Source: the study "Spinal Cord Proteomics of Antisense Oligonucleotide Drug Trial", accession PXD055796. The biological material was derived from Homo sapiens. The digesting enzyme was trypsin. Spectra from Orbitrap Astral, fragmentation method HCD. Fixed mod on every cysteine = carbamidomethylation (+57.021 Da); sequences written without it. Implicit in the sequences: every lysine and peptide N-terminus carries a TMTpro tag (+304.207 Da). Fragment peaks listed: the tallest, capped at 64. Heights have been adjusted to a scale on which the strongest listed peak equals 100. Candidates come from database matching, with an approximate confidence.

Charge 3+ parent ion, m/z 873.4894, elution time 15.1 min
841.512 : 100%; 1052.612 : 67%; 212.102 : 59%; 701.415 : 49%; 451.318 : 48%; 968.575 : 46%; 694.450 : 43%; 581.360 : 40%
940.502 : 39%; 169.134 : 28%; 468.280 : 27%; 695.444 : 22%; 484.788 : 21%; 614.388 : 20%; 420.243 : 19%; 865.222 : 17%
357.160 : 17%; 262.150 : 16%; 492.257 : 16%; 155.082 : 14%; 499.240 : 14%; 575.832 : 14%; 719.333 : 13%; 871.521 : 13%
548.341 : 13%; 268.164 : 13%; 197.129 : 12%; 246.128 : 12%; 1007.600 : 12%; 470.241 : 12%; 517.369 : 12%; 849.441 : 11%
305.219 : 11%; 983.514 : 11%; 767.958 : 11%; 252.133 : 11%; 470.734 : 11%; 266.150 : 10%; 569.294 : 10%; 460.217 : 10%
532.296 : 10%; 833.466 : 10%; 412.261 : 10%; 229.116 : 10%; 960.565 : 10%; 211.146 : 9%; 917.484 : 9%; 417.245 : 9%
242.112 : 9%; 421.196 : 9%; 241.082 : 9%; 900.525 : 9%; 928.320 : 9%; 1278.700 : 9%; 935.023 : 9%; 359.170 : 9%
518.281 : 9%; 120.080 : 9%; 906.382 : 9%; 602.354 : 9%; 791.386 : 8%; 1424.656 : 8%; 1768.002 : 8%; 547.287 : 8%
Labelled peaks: 451.318 [y1], 614.388 [y2], 701.415 [y3], 871.521 [y5], 968.575 [y6], 484.788 [y6^2], 468.280 [b1], 581.360 [b2], 694.450 [b3], 841.512 [b4], 1052.612 [b6], 155.082 [int. PG], 169.134 [int. PV-28], 197.129 [int. PV], 212.102 [int. PN], 268.164 [int. PGI], 357.160 [int. PVC], 359.170 [int. FPN], 470.241 [int. PVCL], 120.080 [imm F]
Leading candidate: YLIFPNPVCLEPGISYK
Probability correct: 99%
Formula: C112[13C]14H194N22[15N]4O31S
Theoretical neutral mass: 2617.4475 Da
Protein match: Laminin subunit beta-2 (LAMB2, P55268)
Precursor neutral mass: 2617.446 Da
Residues whose order the peaks leave open: P5-N6, P7-E11, G13-I14